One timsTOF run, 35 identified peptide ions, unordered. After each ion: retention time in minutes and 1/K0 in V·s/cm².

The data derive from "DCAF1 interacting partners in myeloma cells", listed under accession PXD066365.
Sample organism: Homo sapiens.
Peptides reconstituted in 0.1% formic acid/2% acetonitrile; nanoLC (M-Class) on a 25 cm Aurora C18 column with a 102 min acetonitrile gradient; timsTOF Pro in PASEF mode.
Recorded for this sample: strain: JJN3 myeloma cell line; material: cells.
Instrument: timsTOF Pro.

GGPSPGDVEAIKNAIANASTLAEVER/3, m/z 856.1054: 102.1 min, 1/K0 0.979
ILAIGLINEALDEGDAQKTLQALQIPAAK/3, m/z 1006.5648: 111.6 min, 1/K0 1.082
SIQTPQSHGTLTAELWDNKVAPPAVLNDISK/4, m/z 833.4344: 94.6 min, 1/K0 1.051
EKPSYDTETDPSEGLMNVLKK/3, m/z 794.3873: 76.5 min, 1/K0 0.981
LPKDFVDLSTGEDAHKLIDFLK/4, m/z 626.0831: 99.4 min, 1/K0 0.885
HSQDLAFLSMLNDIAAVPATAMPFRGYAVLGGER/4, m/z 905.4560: 114.6 min, 1/K0 1.118
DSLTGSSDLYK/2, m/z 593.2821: 54.0 min, 1/K0 0.887
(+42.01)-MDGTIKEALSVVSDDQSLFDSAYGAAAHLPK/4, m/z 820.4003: 117.3 min, 1/K0 1.045
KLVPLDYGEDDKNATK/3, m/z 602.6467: 49.3 min, 1/K0 0.836
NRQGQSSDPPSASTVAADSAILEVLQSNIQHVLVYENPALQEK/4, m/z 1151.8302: 114.4 min, 1/K0 1.236
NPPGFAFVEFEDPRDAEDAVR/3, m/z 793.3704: 95.6 min, 1/K0 0.988
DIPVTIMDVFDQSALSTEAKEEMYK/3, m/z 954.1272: 110.2 min, 1/K0 1.022
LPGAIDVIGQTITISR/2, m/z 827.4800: 98.0 min, 1/K0 1.061
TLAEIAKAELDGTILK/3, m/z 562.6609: 96.6 min, 1/K0 0.850
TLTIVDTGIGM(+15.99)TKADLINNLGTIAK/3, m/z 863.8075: 99.8 min, 1/K0 1.073
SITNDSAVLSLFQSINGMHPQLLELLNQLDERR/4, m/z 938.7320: 116.6 min, 1/K0 0.930
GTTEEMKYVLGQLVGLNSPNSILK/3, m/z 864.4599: 108.4 min, 1/K0 0.964
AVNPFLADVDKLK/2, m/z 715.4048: 83.7 min, 1/K0 1.019
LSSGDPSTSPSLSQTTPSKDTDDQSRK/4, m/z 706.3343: 42.3 min, 1/K0 0.891
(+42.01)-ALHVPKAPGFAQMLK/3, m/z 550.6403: 88.1 min, 1/K0 0.808
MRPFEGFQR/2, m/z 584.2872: 51.7 min, 1/K0 0.863
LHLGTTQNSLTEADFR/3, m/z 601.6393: 68.6 min, 1/K0 0.839
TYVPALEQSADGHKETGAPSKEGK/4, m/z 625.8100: 42.8 min, 1/K0 0.890
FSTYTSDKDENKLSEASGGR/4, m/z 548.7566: 44.7 min, 1/K0 0.816
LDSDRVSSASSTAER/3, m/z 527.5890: 34.2 min, 1/K0 0.771
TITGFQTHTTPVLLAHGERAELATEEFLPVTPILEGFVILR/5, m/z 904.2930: 112.2 min, 1/K0 1.125
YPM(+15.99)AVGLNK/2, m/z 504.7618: 45.4 min, 1/K0 0.822
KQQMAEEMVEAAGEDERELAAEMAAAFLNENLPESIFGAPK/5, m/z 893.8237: 118.7 min, 1/K0 1.093
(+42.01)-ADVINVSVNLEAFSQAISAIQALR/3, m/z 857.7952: 119.1 min, 1/K0 1.098
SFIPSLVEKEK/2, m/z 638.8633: 64.8 min, 1/K0 0.952
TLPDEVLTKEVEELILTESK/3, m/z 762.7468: 111.7 min, 1/K0 0.907
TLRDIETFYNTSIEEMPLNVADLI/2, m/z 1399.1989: 118.3 min, 1/K0 1.397
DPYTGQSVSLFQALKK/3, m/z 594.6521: 84.7 min, 1/K0 0.880
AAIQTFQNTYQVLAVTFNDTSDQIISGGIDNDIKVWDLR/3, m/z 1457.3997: 118.5 min, 1/K0 1.219
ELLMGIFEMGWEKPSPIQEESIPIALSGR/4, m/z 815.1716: 112.6 min, 1/K0 1.073